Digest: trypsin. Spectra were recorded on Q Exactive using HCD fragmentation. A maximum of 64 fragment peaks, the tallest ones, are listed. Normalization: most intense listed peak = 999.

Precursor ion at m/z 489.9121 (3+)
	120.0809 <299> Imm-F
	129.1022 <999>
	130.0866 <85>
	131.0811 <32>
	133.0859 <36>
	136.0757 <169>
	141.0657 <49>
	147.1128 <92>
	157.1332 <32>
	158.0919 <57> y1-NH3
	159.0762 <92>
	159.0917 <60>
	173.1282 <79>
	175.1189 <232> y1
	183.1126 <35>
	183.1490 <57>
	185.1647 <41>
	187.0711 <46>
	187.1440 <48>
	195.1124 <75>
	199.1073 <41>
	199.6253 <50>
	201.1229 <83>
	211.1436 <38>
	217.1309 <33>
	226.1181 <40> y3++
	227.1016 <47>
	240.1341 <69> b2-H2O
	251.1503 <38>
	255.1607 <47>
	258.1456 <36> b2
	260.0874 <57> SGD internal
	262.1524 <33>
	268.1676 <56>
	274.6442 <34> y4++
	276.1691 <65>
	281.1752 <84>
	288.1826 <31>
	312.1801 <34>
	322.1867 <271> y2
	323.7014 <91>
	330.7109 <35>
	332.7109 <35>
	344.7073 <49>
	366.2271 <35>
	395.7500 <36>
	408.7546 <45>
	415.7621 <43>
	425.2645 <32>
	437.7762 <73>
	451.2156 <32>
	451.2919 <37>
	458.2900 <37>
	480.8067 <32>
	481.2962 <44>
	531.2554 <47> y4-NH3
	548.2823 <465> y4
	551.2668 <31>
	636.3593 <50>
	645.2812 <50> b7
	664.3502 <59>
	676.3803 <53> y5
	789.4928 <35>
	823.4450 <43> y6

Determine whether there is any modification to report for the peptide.
No, there is none to report.

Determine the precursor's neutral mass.
Applying (m/z − 1.00728) × 3 yields 1466.714 Da.

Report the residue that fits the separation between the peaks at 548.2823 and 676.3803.
The gap equals 128.0980 and corresponds to lysine (K), which has a residue mass of 128.0950.

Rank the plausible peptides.
KEGASGDFKPEFR
Chance of being right: 0.99
Other possibilities: none

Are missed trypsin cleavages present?
After K1; 1 in total.